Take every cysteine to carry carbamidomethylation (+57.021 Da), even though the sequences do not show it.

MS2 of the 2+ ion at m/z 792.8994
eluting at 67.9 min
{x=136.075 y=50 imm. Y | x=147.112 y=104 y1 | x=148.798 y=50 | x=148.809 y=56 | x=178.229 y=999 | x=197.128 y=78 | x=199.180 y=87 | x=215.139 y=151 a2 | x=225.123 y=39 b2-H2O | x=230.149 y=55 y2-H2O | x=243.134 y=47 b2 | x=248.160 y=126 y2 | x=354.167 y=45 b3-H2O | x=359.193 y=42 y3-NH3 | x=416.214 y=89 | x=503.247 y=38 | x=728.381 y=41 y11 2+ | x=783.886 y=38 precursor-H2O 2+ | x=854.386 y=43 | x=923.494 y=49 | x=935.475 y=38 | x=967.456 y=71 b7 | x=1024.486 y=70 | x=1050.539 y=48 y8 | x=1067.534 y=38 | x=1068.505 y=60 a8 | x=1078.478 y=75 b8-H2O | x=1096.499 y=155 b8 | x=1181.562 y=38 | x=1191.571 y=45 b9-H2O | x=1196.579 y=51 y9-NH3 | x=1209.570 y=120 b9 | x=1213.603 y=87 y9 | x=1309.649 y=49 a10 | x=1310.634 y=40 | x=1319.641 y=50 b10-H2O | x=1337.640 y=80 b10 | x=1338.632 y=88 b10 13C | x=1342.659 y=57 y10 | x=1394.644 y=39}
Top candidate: ELEYFREELQTK
Est. probability: 99%
PTMs: none
Calculated monoisotopic mass: 1583.7831 Da
Precursor error: +0.7 ppm
Bond coverage: 9 of 11
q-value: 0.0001
Observed mass: 1583.784 Da
Residues whose order the peaks leave open: F5-E7

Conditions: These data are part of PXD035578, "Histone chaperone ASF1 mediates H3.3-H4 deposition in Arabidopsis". Sampled organism(s): Arabidopsis thaliana. Experimental condition: strain: Col-0; method: IP-MS, 140 min gradient, Orbitrap. The protease here was trypsin. Fragmentation: HCD.